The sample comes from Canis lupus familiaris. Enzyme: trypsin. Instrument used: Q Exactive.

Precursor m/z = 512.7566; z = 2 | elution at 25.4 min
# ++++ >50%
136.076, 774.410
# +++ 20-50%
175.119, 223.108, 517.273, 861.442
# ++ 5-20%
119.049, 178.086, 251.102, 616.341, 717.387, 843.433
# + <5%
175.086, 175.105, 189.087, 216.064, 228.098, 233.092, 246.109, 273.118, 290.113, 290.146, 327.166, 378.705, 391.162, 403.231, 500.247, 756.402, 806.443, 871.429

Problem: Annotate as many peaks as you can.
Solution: 175.119: y1, 290.146: y2, 403.231: y3, 517.273: y4, 616.341: y5, 717.387: y6, 774.410: y7, 861.442: y8, 251.102: b2, 273.118: y2-NH3, 500.247: y4-NH3, 756.402: y7-H2O, 378.705: y7-H2O++, 843.433: y8-H2O, 233.092: b2-H2O, 290.113: b3-H2O, 391.162: b4-H2O, 223.108: a2, 228.098: internal-SGT-H2O, 246.109: internal-SGT, 136.076: imm Y

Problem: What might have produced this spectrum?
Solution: YSGTVNLDR
Confidence: 0.99
Other contenders: none close

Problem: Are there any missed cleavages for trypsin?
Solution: No, none.

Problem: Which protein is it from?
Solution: Fatty acid synthase (A0A8C0RN63), residues 2208 to 2216 (not unique: other genes encoding it, 3).

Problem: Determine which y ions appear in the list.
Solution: y1, y2, y3, y4, y5, y6, y7 and y8.